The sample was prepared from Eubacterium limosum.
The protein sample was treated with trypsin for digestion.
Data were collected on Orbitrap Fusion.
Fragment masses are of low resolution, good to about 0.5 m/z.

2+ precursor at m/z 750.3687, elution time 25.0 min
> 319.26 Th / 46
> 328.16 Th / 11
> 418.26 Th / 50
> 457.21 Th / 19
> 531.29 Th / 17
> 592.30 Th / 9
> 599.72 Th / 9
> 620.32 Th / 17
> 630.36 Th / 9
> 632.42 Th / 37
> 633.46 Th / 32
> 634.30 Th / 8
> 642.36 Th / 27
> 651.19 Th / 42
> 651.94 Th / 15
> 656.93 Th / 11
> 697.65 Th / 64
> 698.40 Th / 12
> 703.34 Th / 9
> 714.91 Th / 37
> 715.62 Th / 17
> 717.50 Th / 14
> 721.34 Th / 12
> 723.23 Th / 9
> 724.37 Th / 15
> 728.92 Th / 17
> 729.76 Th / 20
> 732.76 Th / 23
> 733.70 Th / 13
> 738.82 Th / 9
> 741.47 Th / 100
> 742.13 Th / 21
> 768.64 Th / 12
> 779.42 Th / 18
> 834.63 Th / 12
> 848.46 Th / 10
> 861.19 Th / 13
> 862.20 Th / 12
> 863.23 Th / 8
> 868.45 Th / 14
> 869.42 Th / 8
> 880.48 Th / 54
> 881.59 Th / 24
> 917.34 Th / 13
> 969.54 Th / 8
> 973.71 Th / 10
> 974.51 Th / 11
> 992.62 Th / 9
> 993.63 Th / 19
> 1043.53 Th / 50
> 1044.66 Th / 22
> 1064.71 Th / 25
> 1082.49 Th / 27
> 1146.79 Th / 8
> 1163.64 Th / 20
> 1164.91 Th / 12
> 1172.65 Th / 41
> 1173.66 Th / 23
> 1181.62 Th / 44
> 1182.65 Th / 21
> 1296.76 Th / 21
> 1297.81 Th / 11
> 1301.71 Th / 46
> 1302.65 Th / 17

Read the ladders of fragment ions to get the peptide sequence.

A neutral mass of 1498.723 Da follows from the precursor at m/z 750.3687 with charge 2+.

Reading the y ions from the C-terminus, with water plus a proton (19.018) as the start:
y? 319.26: +300.24 = a gap that may be H + Y, or N + W (this step gives no order)
y? 418.26: +99.00 = V
y? 531.29: +113.03 = L/I
y? 632.42: +101.13 = T
y? 779.42: +147.00 = a gap consistent with F, or M(+15.99)
y? 880.48: +101.06 = T
y? 1043.53: +163.05 = Y
y? 1172.65: +129.12 = E
y? 1301.71: +129.06 = E
The last y ion falls 198.02 short of MH+, which corresponds to a gap that may be P + T, or V + V (this step gives no order)

b fragments, read from the N-terminus, starting with one proton (1.007):
b? 328.16: +327.15 = an unread stretch
b? 457.21: +129.05 = E
b? 620.32: +163.11 = Y
b? 721.34: +101.02 = T
b? 868.45: +147.11 = a gap consistent with F, or M(+15.99)
b? 969.54: +101.09 = T
b? 1082.49: +112.95 = L/I
b? 1181.62: +99.13 = V
b? 1296.76: +115.14 = D
From the last b ion to the whole peptide (MH+ - H2O): 184.96 = a gap that may be A + N, or G + K/Q (this step gives no order)

That gives (198.02 Da)EEYT(147.11 Da)TLVD(184.96 Da); these steps do not settle the rest. Leu and Ile weigh the same, so both are written L.

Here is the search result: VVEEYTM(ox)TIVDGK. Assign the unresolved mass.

Gap 198.02 -> VV (198.137)
Gap 147.11 -> M(ox) (147.035)
Gap 184.96 -> GK (185.116)
The whole peptide comes to 1498.723 Da, against 1498.723 measured.

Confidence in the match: near certain, 99%
Interpreted peaks: 319.26 [y3]; 328.16 [b3]; 418.26 [y4]; 457.21 [b4]; 531.29 [y5]; 592.30 [a5]; 620.32 [b5]; 632.42 [y6]; 651.19 [y11 2+]; 703.34 [b6-H2O]; 721.34 [b6]; 741.47 [precursor-H2O 2+]; 779.42 [y7]; 868.45 [b7]; 869.42 [b7 isotope]; 880.48 [y8]; 881.59 [y8 isotope]; 969.54 [b8]; 1043.53 [y9]; 1044.66 [y9 isotope]; 1082.49 [b9]; 1163.64 [b10-H2O]; 1172.65 [y10]; 1173.66 [y10 isotope]; 1181.62 [b10]; 1182.65 [b10 isotope]; 1296.76 [b11]; 1297.81 [b11 isotope]; 1301.71 [y11]; 1302.65 [y11 isotope]